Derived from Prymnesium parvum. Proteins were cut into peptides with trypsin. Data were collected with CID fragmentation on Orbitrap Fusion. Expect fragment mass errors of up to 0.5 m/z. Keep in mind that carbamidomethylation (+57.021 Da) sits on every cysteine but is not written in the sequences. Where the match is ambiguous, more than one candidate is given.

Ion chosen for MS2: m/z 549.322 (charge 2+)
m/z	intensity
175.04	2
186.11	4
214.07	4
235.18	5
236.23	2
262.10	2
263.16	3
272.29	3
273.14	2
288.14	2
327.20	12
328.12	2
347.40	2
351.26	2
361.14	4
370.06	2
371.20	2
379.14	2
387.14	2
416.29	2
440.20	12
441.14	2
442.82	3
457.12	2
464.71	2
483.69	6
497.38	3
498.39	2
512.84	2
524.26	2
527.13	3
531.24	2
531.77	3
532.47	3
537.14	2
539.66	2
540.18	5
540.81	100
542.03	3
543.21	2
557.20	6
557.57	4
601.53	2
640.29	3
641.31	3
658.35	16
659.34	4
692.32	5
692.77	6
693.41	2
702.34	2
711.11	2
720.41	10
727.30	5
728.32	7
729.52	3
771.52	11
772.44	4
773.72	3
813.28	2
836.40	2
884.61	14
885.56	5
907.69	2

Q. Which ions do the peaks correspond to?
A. 288.14 = y2 +LR, 416.29 = y3 +Q, 658.35 = y6 +GNA, 771.52 = y7 +I, 884.61 = y8 +L, 214.07 = b2 +NV, 327.20 = b3 +L, 440.20 = b4 +I, 497.38 = b5 +G, 641.31 = y6-NH3, 186.11 = a2, 441.14 = b4+i, 659.34 = y6+i, 772.44 = y7+i, 885.56 = y8+i

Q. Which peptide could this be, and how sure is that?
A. NVLIGNAQLR
Probability correct: 0.99

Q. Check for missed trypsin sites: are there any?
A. No missed sites.

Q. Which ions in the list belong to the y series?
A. y2, y3, y6, y7 and y8.

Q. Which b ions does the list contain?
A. b2, b3, b4 and b5.